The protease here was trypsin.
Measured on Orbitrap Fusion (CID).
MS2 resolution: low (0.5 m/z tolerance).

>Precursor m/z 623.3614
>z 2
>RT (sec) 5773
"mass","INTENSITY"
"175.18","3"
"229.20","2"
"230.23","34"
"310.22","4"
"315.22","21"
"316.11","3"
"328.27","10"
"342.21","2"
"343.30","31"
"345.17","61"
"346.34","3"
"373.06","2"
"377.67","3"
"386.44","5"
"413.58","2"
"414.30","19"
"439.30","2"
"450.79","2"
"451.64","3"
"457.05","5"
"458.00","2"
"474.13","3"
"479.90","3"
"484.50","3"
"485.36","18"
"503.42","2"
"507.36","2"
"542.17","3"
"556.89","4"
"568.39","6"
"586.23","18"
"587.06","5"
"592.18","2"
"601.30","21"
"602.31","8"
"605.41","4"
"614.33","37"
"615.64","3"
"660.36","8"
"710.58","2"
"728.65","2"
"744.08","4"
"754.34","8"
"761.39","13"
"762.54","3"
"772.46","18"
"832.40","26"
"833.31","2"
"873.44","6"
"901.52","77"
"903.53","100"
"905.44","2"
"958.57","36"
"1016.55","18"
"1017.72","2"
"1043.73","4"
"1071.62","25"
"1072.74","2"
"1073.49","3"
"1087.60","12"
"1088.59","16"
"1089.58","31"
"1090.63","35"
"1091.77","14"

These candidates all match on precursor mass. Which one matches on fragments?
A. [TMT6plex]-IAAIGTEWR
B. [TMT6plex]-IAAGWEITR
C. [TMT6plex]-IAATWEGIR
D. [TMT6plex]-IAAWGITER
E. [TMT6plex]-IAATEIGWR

It's C: [TMT6plex]-IAATWEGIR. Counting the matched b and y ions gives 8 for A, 10 for B, 15 for C, 9 for D and 10 for E.

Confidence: 99%
Peak assignments: 903.53 = y8; 901.52 = b6; 345.17 = y3; 614.33 = precursor-18^2+; 958.57 = b7; 343.30 = b1; 832.40 = y7; 1071.62 = b8; 315.22 = a1; 414.30 = b2; 772.46 = b5; 485.36 = b3; 761.39 = y6; 328.27 = y3-17; 660.36 = y5; 873.44 = a6; 568.39 = b4-18; 386.44 = a2; 762.54 = y6 iso1; 474.13 = y4; 175.18 = y1; 1072.74 = b8 iso1; 833.31 = y7 iso1